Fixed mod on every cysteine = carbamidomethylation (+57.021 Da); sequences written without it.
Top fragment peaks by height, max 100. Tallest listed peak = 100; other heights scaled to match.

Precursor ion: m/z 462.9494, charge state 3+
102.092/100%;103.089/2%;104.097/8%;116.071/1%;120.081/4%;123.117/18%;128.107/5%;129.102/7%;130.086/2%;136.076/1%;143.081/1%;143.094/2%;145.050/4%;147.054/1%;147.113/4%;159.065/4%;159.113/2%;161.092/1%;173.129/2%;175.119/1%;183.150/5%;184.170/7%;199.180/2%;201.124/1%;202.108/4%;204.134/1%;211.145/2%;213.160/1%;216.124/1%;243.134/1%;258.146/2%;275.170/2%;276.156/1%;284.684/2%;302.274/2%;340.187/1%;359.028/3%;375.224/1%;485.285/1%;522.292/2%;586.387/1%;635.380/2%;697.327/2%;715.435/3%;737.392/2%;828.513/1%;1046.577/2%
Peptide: VLKPGGTVLFVEK (prob. 90%)
Mods: none | Chemical formula: C66H111N15O17 | Calculated mass: 1385.8282 Da | Explained intensity: 13% | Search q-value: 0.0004
Peak assignments: y1+ 147.113, y2+ 276.156, y3+ 375.224, y4+ 522.292, y5+ 635.380, b2+ 213.160, y1-H2O+ 129.102, y1-NH3+ 130.086, y2-H2O+ 258.146, b4-NH3++ 211.145, immonium F 120.081

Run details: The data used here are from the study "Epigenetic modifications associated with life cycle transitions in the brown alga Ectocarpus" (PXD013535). This sample is of Ectocarpus siliculosus origin. Conditions of this sample: strain: Ec32; material: histones from isolated nuclei; extract: acid-extracted histones, SDS-PAGE gel band, protease digest. Digested with trypsin. Precursors were fragmented using HCD; instrument: Q Exactive HF-X.